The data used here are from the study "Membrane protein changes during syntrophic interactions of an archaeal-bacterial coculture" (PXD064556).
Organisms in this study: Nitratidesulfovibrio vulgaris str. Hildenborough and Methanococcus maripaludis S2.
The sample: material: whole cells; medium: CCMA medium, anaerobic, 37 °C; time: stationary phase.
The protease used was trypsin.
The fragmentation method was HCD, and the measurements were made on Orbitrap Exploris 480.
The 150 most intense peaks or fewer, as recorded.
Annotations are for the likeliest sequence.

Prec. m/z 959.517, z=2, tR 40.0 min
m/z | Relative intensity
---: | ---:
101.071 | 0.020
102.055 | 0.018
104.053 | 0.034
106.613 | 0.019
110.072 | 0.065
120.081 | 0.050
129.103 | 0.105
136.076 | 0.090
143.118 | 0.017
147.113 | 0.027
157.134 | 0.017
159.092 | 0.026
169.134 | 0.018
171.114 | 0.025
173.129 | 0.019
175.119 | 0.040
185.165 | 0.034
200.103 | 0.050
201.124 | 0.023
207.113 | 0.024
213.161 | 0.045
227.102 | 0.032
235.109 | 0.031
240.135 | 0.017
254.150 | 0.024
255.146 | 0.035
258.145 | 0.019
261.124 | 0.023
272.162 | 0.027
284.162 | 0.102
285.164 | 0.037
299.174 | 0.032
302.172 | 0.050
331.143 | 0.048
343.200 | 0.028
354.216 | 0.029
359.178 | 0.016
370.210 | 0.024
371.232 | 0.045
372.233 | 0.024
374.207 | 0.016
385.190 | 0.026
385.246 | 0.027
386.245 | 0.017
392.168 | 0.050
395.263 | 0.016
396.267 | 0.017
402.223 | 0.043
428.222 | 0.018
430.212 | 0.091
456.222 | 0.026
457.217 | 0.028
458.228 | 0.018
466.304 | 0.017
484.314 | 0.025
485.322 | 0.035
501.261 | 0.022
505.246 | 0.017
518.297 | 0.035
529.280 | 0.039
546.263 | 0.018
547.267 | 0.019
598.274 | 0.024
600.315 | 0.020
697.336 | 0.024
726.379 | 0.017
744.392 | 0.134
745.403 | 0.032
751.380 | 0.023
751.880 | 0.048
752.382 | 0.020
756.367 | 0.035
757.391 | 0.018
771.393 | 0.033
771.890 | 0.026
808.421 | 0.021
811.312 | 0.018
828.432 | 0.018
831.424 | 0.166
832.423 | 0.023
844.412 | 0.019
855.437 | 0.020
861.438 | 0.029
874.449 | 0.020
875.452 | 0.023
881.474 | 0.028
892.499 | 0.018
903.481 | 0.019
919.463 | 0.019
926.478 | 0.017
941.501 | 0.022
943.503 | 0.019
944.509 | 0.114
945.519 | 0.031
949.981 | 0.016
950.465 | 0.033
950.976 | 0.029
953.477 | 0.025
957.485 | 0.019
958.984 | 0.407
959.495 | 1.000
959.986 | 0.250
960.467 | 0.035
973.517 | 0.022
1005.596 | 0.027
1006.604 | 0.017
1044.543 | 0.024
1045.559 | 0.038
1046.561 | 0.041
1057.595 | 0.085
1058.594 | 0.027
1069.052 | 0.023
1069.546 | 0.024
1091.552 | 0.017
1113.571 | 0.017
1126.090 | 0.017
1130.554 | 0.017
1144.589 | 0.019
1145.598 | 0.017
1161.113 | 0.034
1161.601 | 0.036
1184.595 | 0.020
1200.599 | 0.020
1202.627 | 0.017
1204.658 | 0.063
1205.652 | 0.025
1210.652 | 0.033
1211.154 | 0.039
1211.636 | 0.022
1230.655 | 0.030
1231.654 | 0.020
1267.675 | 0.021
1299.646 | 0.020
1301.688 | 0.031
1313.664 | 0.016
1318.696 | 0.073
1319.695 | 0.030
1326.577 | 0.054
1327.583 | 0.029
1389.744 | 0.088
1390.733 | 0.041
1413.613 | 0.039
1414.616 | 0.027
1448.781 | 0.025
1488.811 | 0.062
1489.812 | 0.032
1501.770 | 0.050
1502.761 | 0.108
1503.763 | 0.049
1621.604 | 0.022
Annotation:
y1 +K 147.113
y5 518.297
y7 +PE 744.392
y8 +S 831.424
y9 +L 944.509
y10 +L 1057.595
y11 +F 1204.658
y12 +N 1318.696
y13 +A 1389.744
y14 +V 1488.811
b3 +AGA 200.103
b4 +M 331.143
b5 +V 430.212
b6 +V 529.280
b7 +A 600.315
b9 +NF 861.438
y1-H2O 129.103
y2-NH3 201.124
y3-NH3 302.172
y5-NH3 501.261
y7-H2O 726.379
y12-NH3 1301.688
b8-NH3 697.336
b9-NH3 844.412
b10-NH3 957.485
a2 101.071
int GAMV 359.178
imm. E 102.055
imm. M 104.053
imm. F 120.081
y7 iso1 745.403
y8 iso1 832.423
y9 iso1 945.519
y10 iso1 1058.594
y11 iso1 1205.652
y12 iso1 1319.695
y14 iso1 1489.812
Call: AGAMVVANFLLSPEAQTAK (firm, 99%)
PTMs: none; Calculated mass: 1917.0030 Da; Cleavages seen: 12 of 18; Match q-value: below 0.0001; Observed mass: 1917.019 Da; Order not shown by the fragments: A1-A3, P13-E14, A15-A18